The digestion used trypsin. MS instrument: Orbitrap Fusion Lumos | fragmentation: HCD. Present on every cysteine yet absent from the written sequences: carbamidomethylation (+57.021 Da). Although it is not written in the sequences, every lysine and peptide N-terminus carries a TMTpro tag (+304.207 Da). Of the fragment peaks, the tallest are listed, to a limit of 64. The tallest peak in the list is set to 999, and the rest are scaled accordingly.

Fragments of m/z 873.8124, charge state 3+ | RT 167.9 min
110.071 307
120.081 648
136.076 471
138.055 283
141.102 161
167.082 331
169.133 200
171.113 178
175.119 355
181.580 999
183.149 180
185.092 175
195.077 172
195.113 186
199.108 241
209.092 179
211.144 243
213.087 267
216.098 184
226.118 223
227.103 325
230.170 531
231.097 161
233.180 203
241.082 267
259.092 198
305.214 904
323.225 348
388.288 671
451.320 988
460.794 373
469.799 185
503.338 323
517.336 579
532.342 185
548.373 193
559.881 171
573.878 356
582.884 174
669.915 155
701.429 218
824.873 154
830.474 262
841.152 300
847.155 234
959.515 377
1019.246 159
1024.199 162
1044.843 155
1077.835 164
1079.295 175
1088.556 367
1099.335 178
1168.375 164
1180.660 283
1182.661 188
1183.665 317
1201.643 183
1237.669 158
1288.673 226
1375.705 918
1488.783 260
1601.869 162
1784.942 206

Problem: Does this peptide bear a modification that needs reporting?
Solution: Yes, the following: phosphorylation on S3.

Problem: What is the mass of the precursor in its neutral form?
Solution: (m/z − 1.00728) × 3 = 2618.415 Da.

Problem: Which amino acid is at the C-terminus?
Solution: Arginine (R)

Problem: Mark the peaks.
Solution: {"175.119": "y1", "701.429": "y6", "830.474": "y7", "959.515": "y8", "1088.556": "y9", "1201.643": "y10", "1288.673": "y11", "1375.705": "y12", "1488.783": "y13", "1601.869": "y14", "1784.942": "y16-H3PO4", "460.794": "b3-H3PO4++", "517.336": "b4-H3PO4++", "573.878": "b5-H3PO4++", "841.152": "p-H3PO4+++", "305.214": "intact tag"}

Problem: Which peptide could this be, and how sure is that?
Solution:
* KNS(+79.97)LISSLEEEVSILNR, probability 0.99

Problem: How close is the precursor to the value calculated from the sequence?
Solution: Error -0.9 ppm vs. calculated m/z 873.8132.